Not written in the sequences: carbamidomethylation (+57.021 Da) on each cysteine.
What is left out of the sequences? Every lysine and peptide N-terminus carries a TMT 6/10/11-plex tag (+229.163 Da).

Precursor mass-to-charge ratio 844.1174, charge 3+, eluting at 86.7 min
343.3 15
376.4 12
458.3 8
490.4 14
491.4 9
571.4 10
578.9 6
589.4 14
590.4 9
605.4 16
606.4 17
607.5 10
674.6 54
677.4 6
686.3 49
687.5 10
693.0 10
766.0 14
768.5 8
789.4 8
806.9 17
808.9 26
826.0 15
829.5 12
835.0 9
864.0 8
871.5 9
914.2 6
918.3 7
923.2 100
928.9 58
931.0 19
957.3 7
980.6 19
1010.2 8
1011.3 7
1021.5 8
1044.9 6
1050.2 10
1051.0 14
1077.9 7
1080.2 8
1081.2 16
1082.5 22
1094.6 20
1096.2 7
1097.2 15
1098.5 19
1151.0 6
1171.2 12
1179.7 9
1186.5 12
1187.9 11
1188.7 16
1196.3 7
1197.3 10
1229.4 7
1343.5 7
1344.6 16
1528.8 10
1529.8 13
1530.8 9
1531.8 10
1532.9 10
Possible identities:
1. IVEN[Deamidated]GQERVEVEEDGQLK 0.99
Modified residues: deamidation on N4
Chemical formula: C102[13C]8H182N26[15N]2O39
Error: -1.0 ppm
Intensity explained: 47%
Backbone bonds with an ion: 12 of 17
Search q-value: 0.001
Ion assignments: 343.3 [b1+], 376.4 [y1+], 571.4 [b3+], 578.9 [b8++], 674.6 [y4+], 686.3 [b4+], 687.5 [b4+ isotope], 693.0 [b10++], 766.0 [y11++], 789.4 [y5+], 806.9 [b12++], 871.5 [b6+ or b13++], 914.2 [y14-H2O++], 918.3 [y6+], 923.2 [y14++], 928.9 [b14++], 980.6 [y15++], 1021.5 [b16++], 1044.9 [y16++], 1077.9 [b17++], 1094.6 [y17++]

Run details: Taxonomy: Homo sapiens. Conditions of this sample: run type: fraction series; material: hiPSC-derived pancreatic endocrine cells and adult pancreatic islets (mixed in TMT pool); extract: basic pH reversed-phase peptide fraction. For digestion, trypsin was used. Instrument: Orbitrap Fusion (fragmentation by CID). The fragment scans are low resolution (about ±0.5 m/z).